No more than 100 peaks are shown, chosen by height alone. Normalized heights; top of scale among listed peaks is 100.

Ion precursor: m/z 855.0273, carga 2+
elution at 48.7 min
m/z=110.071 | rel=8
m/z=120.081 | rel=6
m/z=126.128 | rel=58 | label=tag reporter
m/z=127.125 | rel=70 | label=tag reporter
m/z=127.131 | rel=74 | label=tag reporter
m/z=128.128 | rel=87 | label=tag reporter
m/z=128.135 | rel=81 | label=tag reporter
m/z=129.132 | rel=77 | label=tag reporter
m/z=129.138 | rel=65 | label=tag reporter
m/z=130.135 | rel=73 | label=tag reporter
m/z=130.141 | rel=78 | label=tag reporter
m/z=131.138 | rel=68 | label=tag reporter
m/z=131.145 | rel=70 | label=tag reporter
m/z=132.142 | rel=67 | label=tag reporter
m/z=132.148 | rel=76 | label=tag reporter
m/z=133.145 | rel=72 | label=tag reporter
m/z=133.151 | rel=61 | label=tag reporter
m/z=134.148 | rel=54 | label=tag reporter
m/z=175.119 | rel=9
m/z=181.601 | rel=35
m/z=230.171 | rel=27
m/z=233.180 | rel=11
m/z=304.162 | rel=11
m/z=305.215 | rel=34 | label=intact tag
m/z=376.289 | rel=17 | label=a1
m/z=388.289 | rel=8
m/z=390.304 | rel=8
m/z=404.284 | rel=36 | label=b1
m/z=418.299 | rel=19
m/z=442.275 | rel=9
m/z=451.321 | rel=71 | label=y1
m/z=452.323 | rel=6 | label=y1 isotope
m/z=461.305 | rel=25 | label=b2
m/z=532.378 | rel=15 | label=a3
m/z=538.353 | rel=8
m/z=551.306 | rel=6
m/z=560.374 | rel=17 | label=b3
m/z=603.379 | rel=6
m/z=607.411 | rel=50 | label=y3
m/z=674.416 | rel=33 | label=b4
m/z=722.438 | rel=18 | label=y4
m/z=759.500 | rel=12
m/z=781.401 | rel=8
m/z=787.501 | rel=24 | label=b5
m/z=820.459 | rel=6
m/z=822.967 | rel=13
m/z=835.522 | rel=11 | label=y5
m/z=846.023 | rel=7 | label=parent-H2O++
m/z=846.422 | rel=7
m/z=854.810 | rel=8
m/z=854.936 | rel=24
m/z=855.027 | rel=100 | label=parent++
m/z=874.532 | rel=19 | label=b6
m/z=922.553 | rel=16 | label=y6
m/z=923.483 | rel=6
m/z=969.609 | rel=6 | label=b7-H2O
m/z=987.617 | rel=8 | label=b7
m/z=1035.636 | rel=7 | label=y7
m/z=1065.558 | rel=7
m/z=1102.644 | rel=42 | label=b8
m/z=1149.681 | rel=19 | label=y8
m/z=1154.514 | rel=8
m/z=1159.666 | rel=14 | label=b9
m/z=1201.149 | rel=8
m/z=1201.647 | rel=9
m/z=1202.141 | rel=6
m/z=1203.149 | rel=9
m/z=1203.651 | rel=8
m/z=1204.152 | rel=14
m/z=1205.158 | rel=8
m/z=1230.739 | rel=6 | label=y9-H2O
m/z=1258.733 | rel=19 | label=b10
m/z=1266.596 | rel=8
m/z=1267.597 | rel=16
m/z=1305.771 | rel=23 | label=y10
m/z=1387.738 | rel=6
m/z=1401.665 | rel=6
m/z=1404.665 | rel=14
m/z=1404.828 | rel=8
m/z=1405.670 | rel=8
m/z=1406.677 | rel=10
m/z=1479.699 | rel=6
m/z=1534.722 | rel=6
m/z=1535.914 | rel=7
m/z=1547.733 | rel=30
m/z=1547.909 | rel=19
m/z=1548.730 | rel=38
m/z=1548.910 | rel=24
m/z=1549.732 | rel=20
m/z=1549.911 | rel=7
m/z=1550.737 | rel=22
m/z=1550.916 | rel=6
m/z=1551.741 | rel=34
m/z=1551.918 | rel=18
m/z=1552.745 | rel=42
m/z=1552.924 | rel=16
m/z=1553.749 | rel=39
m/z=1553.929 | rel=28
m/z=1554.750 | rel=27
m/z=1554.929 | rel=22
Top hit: [TMTpro]-VGVNLSLDGVK[TMTpro]
Probability correct: 99%
PTMs: a TMTpro tag on the N-terminus and a TMTpro tag on K11
Elemental formula: C64[13C]14H135N15[15N]4O22
Calculated monoisotopic mass: 1708.0380 Da
Mass error: +1.2 ppm
Bond coverage: 10 of 10
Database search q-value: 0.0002
Observed mass: 1708.040 Da
Termini: one end was not made by the enzyme
Order taken from the database: none

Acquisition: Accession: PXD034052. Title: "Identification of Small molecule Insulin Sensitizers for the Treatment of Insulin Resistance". Organism: Mus musculus. Conditions of this sample: multiplex: pooled TMTpro-16plex channels of mixed experimental conditions. The protease used was trypsin. Mass spectrometer Orbitrap Eclipse, fragmentation HCD.